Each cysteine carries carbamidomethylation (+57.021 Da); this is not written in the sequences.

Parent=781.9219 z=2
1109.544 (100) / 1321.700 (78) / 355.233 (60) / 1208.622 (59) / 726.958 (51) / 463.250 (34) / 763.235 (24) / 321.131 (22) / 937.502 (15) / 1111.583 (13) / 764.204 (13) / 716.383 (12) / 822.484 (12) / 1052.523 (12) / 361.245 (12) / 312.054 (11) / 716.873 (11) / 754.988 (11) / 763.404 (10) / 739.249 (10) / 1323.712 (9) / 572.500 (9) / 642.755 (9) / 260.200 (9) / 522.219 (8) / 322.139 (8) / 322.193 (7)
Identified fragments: 355.233 -> b3, 463.250 -> y4, 716.383 -> y13-H2O++, 716.873 -> y13-NH3++, 937.502 -> y8, 1052.523 -> y9, 1109.544 -> y10, 1208.622 -> y11, 1321.700 -> y12
Likeliest peptide: IQLVGDDLFVTNTK
Reliability: 99%
Modified residues: none; Mass error: -3.8 ppm; Intensity explained: 60%; Bonds covered: 6 of 13; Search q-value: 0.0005; From protein: Enolase (eno, P0A6Q1); Taxon: Escherichia coli

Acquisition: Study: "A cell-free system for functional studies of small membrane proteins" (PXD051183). Organism: Escherichia coli. Digestion: trypsin. Which instrument? Orbitrap Exploris 480.